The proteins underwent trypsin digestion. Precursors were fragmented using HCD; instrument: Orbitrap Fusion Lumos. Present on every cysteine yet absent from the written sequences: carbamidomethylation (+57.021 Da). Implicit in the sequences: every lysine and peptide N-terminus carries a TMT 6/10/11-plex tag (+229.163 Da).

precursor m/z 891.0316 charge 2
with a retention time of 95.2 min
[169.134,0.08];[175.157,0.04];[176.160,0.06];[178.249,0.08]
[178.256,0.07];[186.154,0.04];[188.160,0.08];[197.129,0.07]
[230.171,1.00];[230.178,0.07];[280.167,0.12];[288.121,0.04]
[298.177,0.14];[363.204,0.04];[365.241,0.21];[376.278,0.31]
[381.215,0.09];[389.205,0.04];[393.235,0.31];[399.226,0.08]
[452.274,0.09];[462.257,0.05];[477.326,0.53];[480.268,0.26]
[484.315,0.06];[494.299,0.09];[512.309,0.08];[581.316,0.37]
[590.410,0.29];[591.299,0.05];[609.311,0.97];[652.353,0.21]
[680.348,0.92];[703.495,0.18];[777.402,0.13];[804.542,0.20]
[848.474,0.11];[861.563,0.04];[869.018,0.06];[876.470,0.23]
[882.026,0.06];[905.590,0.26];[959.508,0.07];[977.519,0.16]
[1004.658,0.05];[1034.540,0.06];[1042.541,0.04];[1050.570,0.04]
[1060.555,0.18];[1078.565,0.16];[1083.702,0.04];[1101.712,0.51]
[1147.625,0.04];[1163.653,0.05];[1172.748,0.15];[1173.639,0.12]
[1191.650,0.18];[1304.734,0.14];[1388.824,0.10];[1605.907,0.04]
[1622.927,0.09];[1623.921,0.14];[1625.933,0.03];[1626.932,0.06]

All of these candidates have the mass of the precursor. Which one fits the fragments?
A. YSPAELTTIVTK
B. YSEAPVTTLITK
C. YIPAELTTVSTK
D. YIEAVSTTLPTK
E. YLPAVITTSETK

It's B: YSEAPVTTLITK. Looking at matched b and y ions, we get 8 for A, 20 for B, 5 for C, 5 for D and 5 for E.

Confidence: secure, 99%
Fragment annotation: internal PV-CO at 169.134 | internal PV at 197.129 | cleaved tag at 230.171 | internal PVT-H2O at 280.167 | internal SEA at 288.121 | internal PVT at 298.177 | a1 at 365.241 | y1 at 376.278 | b1 at 393.235 | internal PVTT at 399.226 | a2 at 452.274 | b2-H2O at 462.257 | y2 at 477.326 | b2 at 480.268 | internal PVTTL at 512.309 | a3 at 581.316 | y3 at 590.410 | b3-H2O at 591.299 | b3 at 609.311 | a4 at 652.353 | b4 at 680.348 | y4 at 703.495 | b5 at 777.402 | y5 at 804.542 | a6 at 848.474 | b6 at 876.470 | prec-H2O^2 at 882.026 | y6 at 905.590 | b7-H2O at 959.508 | b7 at 977.519 | y7 at 1004.658 | a8 at 1050.570 | b8-H2O at 1060.555 | b8 at 1078.565 | y8-H2O at 1083.702 | y8 at 1101.712 | a9 at 1163.653 | y9 at 1172.748 | b9-H2O at 1173.639 | b9 at 1191.650 | b10 at 1304.734 | y11 at 1388.824